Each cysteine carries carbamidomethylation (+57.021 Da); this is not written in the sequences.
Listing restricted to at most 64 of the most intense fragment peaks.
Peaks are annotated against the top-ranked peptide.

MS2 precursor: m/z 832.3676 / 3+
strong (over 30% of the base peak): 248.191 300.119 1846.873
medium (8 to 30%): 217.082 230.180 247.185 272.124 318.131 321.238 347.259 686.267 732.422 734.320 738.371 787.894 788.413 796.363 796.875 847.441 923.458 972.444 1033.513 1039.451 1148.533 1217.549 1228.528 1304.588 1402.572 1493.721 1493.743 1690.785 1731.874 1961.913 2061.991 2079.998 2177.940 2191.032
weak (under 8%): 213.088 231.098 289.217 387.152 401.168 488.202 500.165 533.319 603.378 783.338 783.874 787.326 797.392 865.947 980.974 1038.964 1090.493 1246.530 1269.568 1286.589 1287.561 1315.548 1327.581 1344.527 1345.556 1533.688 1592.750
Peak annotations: 213.088 -> int ET-H2O, 217.082 -> int SE, 230.180 -> y2-H2O, 231.098 -> int ET, 248.191 -> y2, 272.124 -> int DGV, 289.217 -> int VGK[+4.0251], 300.119 -> b3-H2O, 318.131 -> b3, 347.259 -> y3, 387.152 -> int DDGV, 401.168 -> b4-H2O, 603.378 -> y5, 732.422 -> y6, 787.326 -> b8-H2O, 796.363 -> y14²⁺, 847.441 -> y7, 972.444 -> y18-H2O²⁺, 1033.513 -> y9, 1038.964 -> y19²⁺, 1148.533 -> y10, 1217.549 -> y11-H3PO4, 1304.588 -> y12-H3PO4, 1315.548 -> y11, 1402.572 -> y12, 1493.721 -> y14-H3PO4, 1690.785 -> y15, 1846.873 -> y17, 1961.913 -> y18, 2079.998 -> y20-H3PO4, 2177.940 -> y20
ID: TSETDDGVVGK[+4.0251]SS[+79.9663]DGEDEQQVPK[+4.0251]
Estimated confidence: 85%
Close rivals: TSETDDGVVGK[+4.0251]S[+79.9663]SDGEDEQQVPK[+4.0251] (10%)
Calculated monoisotopic mass: 2494.0836 Da; Intensity explained: 62%; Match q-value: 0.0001; Protein's organism: Homo sapiens; Order not shown by the fragments: T1-E3, G7-V8, G10-K11, G15-E16, P22-K23

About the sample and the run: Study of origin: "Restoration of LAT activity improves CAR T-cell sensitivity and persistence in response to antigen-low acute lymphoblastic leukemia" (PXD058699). Taxon: Homo sapiens. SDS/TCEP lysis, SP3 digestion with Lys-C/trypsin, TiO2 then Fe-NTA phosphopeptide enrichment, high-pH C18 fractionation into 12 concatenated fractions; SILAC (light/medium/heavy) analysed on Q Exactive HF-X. Cleavage enzyme: trypsin. Acquisition was done on Q Exactive HF-X. These are deconvoluted peaks, so an ion of higher charge, the precursor included, can appear at its 1+ m/z.